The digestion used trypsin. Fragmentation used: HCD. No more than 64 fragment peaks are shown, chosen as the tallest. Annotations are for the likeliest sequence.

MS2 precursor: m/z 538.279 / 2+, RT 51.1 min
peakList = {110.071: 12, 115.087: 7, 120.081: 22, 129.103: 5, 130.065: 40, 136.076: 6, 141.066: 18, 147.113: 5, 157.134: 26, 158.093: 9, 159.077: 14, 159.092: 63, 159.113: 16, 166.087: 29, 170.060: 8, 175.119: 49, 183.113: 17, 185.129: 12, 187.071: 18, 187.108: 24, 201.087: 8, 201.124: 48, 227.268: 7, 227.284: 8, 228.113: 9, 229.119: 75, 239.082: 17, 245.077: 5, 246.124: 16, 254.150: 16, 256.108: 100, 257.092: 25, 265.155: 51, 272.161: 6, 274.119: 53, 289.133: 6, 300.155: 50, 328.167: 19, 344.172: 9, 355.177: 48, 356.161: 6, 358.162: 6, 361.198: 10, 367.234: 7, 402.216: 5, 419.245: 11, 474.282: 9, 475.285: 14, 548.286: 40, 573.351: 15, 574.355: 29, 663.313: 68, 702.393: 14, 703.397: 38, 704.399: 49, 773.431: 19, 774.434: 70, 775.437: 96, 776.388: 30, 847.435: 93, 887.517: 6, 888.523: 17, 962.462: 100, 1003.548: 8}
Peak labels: y8 (962.462); y7 (847.435); b2 (229.119); y5 (663.313); b3 (300.155); y1 (175.119); a2 (201.124); y4 (548.286); y3 (419.245); y1-NH3 (158.093); y2-NH3 (289.133); int. LDE (358.162); a3 (272.161); y3-NH3 (402.216)
Proposed sequence: IDALDELMR, 99%
Mods: none | Share of listed intensity explained: 33% | Backbone bonds with an ion: 7 of 8 | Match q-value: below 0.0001 | Order not shown by the fragments: L7-M8